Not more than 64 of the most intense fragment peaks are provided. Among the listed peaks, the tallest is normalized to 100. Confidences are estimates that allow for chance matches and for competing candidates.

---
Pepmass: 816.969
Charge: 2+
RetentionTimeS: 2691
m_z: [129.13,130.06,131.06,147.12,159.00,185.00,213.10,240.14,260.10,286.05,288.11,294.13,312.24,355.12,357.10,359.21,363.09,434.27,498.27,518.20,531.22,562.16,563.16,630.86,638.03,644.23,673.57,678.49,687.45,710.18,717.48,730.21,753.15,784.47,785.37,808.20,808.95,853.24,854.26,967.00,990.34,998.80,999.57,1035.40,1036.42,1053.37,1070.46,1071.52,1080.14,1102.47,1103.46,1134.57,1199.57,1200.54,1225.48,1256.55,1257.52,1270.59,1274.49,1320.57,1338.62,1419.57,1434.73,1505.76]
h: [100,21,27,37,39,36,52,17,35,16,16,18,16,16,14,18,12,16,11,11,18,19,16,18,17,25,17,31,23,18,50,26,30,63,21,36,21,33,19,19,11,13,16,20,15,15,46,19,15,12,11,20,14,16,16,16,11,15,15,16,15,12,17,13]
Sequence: KAYAEANKILGDVIK [secure]
Calculated mass: 1631.9247 Da; Backbone bonds with an ion: 11 of 14; Observed mass: 1631.923 Da; Residues whose order the peaks leave open: N7-I9, G11-D12
Explained peaks: {"y1-H2O": 129.13, "y1": 147.12, "y2": 260.10, "y3": 359.21, "b3": 363.09, "b4": 434.27, "y5": 531.22, "y6": 644.23, "b13^2+": 687.45, "y13^2+": 717.48, "b7-H2O": 730.21, "y14^2+": 753.15, "parent-H2O^2+": 808.20, "y9": 999.57, "y10": 1070.46, "y10 isotope": 1071.52, "b10": 1102.47, "y11": 1199.57, "b12-H2O": 1256.55, "y12": 1270.59, "b12": 1274.49}

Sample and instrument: Source species: Xenopus laevis. Proteolytic enzyme: trypsin. Instrument: Orbitrap Fusion, HCD. Fragment masses are of low resolution, good to about 0.5 m/z.